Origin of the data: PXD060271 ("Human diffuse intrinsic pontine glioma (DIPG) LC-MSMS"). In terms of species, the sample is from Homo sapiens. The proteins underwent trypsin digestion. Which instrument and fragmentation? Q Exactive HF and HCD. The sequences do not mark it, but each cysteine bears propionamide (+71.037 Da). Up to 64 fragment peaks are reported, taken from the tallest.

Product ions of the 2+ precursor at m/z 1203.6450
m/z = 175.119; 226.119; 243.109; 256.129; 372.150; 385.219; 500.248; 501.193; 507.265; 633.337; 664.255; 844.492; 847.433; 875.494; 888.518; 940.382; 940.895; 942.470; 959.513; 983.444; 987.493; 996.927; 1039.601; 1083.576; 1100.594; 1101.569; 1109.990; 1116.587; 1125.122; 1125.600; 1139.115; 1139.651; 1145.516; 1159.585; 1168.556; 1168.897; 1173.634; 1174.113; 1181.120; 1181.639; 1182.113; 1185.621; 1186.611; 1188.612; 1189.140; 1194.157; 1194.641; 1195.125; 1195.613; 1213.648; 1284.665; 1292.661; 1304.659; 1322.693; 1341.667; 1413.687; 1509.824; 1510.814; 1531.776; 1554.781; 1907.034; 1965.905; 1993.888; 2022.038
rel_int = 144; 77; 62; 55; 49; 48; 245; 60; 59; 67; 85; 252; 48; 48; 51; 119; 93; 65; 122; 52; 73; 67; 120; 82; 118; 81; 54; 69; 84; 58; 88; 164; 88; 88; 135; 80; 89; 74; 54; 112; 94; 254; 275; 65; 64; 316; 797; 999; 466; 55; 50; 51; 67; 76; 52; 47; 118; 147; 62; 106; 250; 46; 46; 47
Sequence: RVEDLLQFINSSETKPVSSTR
ID confidence: 0.90
Modifications: none | Elemental formula: C103H172N30O36 | Calculated mass: 2405.2551 Da | Precursor mass error: +8.5 ppm | Intensity explained: 35% | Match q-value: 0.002 | From protein: Protein FAM193A (FAM193A, P78312) | Protein positions: 847-867 | Taxon: Homo sapiens
Explained peaks:
y1 175.119
y8 875.494
y12 1292.661
y17 1907.034
y18 2022.038
y20 2+ 1125.600
b3 385.219
b4 500.248
b13 1531.776
b20 2+ 1116.587
prec-H2O 2+ 1194.641
prec-NH3 2+ 1195.125